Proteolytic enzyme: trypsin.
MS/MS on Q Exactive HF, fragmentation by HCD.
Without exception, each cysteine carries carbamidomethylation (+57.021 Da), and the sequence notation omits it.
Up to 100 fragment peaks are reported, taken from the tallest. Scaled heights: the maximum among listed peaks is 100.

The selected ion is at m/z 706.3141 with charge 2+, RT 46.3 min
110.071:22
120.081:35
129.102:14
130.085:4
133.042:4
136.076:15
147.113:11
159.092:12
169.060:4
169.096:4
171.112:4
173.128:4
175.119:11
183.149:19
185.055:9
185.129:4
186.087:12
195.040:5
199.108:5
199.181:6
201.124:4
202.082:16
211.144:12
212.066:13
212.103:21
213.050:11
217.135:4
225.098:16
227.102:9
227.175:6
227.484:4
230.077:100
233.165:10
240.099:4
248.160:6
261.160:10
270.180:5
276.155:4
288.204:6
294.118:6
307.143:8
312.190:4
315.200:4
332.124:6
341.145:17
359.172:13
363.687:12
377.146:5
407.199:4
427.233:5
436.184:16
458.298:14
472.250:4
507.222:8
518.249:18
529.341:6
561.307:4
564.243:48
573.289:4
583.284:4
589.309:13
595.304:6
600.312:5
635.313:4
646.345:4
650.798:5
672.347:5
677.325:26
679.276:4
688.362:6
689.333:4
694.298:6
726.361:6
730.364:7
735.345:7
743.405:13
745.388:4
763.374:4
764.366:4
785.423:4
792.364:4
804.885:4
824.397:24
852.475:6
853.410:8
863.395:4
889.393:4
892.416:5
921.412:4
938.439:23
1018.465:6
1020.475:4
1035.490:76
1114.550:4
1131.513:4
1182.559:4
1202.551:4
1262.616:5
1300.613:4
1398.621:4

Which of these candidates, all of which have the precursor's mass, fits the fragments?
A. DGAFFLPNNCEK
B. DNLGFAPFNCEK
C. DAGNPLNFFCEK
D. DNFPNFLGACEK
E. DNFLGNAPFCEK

The answer is DNFPNFLGACEK, option D. Matched b and y ions: 3 for A, 5 for B, 3 for C, 13 for D and 8 for E.

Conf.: very strong, 99%
Labelled peaks:
120.081	imm. F
129.102	y1-H2O
130.085	y1-NH3
133.042	imm. C(cam)
147.113	y1
171.112	internal-LG
202.082	a2
212.066	b2-H2O
212.103	internal-PN
213.050	b2-NH3
230.077	b2
233.165	internal-FL-CO
261.160	internal-FL
276.155	y2
359.172	internal-NFP
377.146	b3
436.184	y3
507.222	y4
518.249	y9²⁺
564.243	y5
600.312	internal-PNFLGA
677.325	y6
824.397	y7
921.412	y8-NH3
938.439	y8
1018.465	y9-NH3
1035.490	y9
1182.559	y10